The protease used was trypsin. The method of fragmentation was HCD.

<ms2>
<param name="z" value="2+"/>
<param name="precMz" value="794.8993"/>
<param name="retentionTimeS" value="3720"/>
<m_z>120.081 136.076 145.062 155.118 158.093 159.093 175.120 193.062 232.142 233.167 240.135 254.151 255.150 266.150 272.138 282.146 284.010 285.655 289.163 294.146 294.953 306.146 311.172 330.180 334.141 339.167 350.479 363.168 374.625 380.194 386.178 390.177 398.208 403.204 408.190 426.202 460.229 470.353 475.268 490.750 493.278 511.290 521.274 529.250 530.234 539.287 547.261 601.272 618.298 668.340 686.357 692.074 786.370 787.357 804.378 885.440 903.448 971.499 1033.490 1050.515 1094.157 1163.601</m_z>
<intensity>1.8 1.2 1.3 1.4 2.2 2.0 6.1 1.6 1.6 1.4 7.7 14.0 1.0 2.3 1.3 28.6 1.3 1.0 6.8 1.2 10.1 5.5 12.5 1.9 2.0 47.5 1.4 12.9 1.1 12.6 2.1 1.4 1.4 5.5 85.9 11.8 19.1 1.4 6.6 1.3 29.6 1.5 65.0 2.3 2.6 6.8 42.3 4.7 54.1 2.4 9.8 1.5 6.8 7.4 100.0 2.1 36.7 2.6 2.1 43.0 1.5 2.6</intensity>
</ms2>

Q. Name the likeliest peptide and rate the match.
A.
1. (pyro)-QGLGSIFVWASGNGGR (firm, 99%)

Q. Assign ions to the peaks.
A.
175.120: y1
232.142: y2
289.163: y3
403.204: y4
460.229: y5
547.261: y6
618.298: y7
804.378: y8
903.448: y9
1050.515: y10
1163.601: y11
282.146: b3
339.167: b4
426.202: b5
539.287: b6
686.357: b7
971.499: b9
158.093: y1-NH3
272.138: y3-NH3
386.178: y4-NH3
529.250: y6-H2O
530.234: y6-NH3
601.272: y7-NH3
787.357: y8-NH3
885.440: y9-H2O
1033.490: y10-NH3
408.190: b5-H2O
521.274: b6-H2O
668.340: b7-H2O
254.151: a3
311.172: a4
398.208: a5
511.290: a6
145.062: internal GS
120.081: immonium F
159.093: immonium W

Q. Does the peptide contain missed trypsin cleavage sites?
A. No site was missed.

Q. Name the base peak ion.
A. m/z 804.378 is y8: the last 8 residues (WASGNGGR), charge 1+.

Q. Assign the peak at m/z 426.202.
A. The ion b5 accounts for m/z 426.202: the first 5 residues (QGLGS), charge 1+.